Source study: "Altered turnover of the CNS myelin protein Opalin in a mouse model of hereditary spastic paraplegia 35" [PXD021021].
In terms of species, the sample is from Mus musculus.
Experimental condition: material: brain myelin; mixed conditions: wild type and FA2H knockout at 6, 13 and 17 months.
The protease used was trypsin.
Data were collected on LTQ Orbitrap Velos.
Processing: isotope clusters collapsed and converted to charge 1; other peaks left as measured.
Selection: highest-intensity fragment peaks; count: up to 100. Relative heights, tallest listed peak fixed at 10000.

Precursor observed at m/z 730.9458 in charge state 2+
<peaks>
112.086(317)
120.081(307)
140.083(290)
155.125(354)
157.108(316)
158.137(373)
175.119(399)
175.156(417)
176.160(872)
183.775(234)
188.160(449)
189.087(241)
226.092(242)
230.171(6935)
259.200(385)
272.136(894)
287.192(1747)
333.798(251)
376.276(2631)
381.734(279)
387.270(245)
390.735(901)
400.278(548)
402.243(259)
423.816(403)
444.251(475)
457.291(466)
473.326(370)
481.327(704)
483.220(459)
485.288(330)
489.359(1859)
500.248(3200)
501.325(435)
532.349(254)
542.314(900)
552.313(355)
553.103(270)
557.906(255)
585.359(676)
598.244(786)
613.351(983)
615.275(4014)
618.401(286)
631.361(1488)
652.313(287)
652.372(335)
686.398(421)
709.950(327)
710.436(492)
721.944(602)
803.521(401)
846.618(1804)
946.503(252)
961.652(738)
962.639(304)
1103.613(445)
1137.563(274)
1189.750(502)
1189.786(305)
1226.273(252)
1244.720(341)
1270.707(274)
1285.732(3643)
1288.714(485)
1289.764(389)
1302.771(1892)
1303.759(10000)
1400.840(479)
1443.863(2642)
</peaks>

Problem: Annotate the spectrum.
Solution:
- 376.28: y1
- 846.62: y3
- 961.65: y4
- 481.33: y4(2+)
- 1189.75: y6
- 272.14: b2
- 500.25: b4
- 615.28: b5
- 483.22: b4-NH3
- 598.24: b5-NH3
- 721.94: precursor-H2O(2+)
- 112.09: imm R-NH3
- 230.17: intact tag

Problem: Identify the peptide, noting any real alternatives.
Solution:
1. RDLDDLK[TMT6plex]K[TMT6plex] | 90%

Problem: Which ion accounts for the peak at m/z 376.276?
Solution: The annotation at m/z 376.276 is y1, which stands for the last residue (K), charge 1+.

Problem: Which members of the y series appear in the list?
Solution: y1, y3, y4 and y6.

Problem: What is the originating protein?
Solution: Sodium/potassium-transporting ATPase subunit alpha-3 (Atp1a3, Q6PIC6), residues 20 to 27.

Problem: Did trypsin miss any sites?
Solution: 2 in total, after R1 and K7.